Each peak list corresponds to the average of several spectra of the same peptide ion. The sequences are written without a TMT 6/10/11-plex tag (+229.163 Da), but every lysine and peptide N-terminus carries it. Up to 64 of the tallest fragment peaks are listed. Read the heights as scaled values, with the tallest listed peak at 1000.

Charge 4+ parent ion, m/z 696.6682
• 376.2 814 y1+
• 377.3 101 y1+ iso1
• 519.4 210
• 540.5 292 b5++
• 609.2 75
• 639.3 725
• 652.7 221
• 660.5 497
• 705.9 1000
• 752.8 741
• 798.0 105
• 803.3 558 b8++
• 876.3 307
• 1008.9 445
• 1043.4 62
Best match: KYTEVKPALTNM(+15.99)VSAAK
Match probability: 60%
Runners-up: -

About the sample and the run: Sample from Zea mays. Peptide fragmentation: CID. Low-resolution MS/MS; allow 0.5 m/z on fragment masses.